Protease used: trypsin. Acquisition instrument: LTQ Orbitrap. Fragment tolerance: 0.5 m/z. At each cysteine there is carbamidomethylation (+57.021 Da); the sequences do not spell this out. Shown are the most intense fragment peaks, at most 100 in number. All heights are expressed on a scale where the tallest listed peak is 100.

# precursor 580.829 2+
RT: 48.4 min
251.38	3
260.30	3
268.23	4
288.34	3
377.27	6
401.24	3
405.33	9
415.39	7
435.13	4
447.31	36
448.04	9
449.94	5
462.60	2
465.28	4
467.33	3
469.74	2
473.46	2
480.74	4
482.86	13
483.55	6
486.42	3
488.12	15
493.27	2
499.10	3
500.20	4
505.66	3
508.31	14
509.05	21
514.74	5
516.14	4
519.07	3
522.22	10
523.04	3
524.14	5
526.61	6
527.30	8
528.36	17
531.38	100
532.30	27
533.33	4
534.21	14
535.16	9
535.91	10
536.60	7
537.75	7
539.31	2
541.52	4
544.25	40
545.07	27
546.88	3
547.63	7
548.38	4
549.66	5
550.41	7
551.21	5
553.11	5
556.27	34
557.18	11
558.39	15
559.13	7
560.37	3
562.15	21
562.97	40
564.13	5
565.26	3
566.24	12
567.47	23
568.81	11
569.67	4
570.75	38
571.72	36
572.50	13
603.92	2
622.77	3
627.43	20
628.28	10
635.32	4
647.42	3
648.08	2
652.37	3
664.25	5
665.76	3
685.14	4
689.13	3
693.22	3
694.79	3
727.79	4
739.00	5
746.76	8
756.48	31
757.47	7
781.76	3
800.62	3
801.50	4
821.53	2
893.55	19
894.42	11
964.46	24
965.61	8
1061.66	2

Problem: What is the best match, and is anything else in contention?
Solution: {"VPAHEVLFSR[+6.0201]": "confident, 99%"}

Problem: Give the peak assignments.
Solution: 531.38: y9++; 447.31: y7++ or b8++; 756.48: y6+; 964.46: y8+; 627.43: y5+; 893.55: y7+ or b8+; 528.36: y4+; 534.21: b5+; 482.86: y8++; 628.28: y5+ 13C; 405.33: b4+; 965.61: y8+ 13C; 415.39: y3+; 757.47: y6+ 13C; 377.27: a4+; 1061.66: y9+

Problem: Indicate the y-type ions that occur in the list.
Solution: y3, y4, y5, y6, y8 and y9.

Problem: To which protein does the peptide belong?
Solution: Dysferlin (Dysf, Q9ESD7), residues 819 to 828.

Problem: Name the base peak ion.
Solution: At m/z 531.38 the ion is y9++, which denotes the last 9 residues (PAHEVLFSR), charge 2+.

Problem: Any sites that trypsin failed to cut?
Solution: Zero.